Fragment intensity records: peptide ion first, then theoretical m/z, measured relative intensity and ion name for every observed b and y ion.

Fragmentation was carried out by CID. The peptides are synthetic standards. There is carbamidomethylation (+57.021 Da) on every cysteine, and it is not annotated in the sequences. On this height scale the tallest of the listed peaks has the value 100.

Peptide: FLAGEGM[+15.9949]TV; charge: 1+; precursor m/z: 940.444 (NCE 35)
680.2920 (100.0) <y7+>
609.2549 (56.0) <y6+>
823.3655 (45.0) <b8+>
722.3178 (43.0) <b7+>
518.2609 (19.0) <b5+>
575.2824 (11.0) <b6+>
552.2334 (5.0) <y5+>
423.1908 (4.0) <y4+>
793.3760 (4.0) <y8+>
366.1693 (3.0) <y3+>
332.1969 (1.0) <b3+>
389.2183 (1.0) <b4+>

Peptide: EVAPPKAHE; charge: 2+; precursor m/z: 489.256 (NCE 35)
678.3569 (100.0) <y6+>
375.2007 (85.0) <y7++>
339.6821 (74.0) <y6++>
749.3940 (52.0) <y7+>
415.7296 (51.0) <b8++>
424.7349 (37.0) <y8++>
229.1183 (26.0) <b2+>
581.3042 (25.0) <y5+>
300.1554 (15.0) <b3+>
484.2514 (12.0) <y4+>
356.1565 (11.0) <y3+>
397.2082 (11.0) <b4+>
830.4519 (9.0) <b8+>
622.3559 (6.0) <b6+>
285.1194 (5.0) <y2+>
693.3930 (5.0) <b7+>
148.0604 (3.0) <y1+>
242.6293 (3.0) <y4++>
311.6816 (3.0) <b6++>
347.2001 (3.0) <b7++>
291.1557 (2.0) <y5++>
848.4625 (2.0) <y8+>
494.2609 (1.0) <b5+>

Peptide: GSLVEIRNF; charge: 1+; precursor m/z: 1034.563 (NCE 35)
549.3143 (100.0) <y4+>
869.4839 (82.0) <b8+>
755.4410 (57.0) <b7+>
890.5094 (8.0) <y7+>
486.2558 (7.0) <b5+>
599.3399 (6.0) <b6+>
436.2303 (5.0) <y3+>
777.4254 (5.0) <y6+>
977.5414 (5.0) <y8+>
678.3569 (3.0) <y5+>
357.2133 (2.0) <b4+>

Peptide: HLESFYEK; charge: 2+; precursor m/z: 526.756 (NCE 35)
802.3618 (100.0) <y6+>
915.4458 (44.0) <y7+>
251.1503 (40.0) <b2+>
906.3992 (27.0) <b7+>
673.3192 (25.0) <y5+>
777.3566 (20.0) <b6+>
439.2187 (17.0) <y3+>
614.2933 (14.0) <b5+>
453.7032 (9.0) <b7++>
458.2266 (9.0) <y7++>
380.1928 (8.0) <b3+>
586.2871 (8.0) <y4+>
276.1554 (7.0) <y2+>
467.2249 (7.0) <b4+>
234.1161 (3.0) <b4++>
293.6472 (3.0) <y4++>
337.1632 (3.0) <y5++>
389.1819 (3.0) <b6++>
401.6845 (1.0) <y6++>

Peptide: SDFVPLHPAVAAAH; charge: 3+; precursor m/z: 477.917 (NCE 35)
492.2747 (100.0) <y10++>
615.3431 (50.0) <y12++>
541.8089 (35.0) <y11++>
449.2031 (24.0) <b4+>
350.1347 (15.0) <b3+>
203.0663 (8.0) <b2+>
387.2063 (4.0) <y8++>
636.3464 (4.0) <y7+>
672.8566 (2.0) <y13++>
318.6768 (1.0) <y7++>

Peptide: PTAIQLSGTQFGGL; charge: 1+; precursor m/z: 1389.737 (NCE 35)
1144.5997 (100.0) <b11+>
997.5313 (60.0) <b10+>
879.4570 (42.0) <y9+>
1258.6426 (37.0) <b13+>
1201.6212 (36.0) <b12+>
624.3715 (33.0) <b6+>
1007.5156 (31.0) <y10+>
766.3730 (28.0) <y8+>
711.4036 (24.0) <b7+>
869.4727 (22.0) <b9+>
1120.5997 (16.0) <y11+>
511.2875 (12.0) <b5+>
768.4250 (11.0) <b8+>
1191.6368 (8.0) <y12+>
521.2719 (7.0) <y5+>
679.3409 (5.0) <y7+>
622.3195 (3.0) <y6+>
1292.6844 (2.0) <y13+>